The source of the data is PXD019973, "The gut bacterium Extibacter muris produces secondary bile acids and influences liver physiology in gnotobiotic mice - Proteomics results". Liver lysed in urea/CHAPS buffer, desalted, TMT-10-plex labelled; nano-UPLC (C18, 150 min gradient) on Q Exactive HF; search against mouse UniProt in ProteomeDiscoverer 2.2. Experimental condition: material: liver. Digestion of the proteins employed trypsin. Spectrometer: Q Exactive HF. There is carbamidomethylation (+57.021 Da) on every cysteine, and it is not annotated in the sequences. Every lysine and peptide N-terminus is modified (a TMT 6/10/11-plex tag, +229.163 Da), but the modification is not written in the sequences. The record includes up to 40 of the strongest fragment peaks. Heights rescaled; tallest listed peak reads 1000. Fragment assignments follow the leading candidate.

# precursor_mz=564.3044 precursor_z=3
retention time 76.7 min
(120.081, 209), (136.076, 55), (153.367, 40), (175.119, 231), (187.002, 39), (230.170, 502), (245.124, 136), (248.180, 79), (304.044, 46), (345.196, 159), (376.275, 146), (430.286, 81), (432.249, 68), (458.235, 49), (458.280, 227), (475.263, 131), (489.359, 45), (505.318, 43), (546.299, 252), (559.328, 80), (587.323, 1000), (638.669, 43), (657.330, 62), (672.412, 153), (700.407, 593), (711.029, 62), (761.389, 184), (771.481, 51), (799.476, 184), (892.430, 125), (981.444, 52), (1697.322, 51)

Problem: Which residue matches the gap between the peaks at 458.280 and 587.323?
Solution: The residue mass of glutamate (E) is 129.043, which matches the gap of 129.043.

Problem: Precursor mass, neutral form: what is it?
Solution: Applying (m/z − 1.00728) × 3 yields 1689.891 Da.

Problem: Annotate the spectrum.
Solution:
ion	m/z
y1	175.119
cleaved tag	230.170
y2-NH3	245.124
b1	345.196
a2	430.286
y4-NH3	458.235
b2	458.280
y4	475.263
y5	546.299
a3	559.328
b3	587.323
y6-NH3	657.330
a4	672.412
b4	700.407
y7	761.389
a5	771.481
b5	799.476
y8	892.430

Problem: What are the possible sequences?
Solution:
1. DIELVMSQANVSR	99%

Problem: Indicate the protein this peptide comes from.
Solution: Nascent polypeptide-associated complex subunit alpha (Naca, Q60817), residues 180 to 192.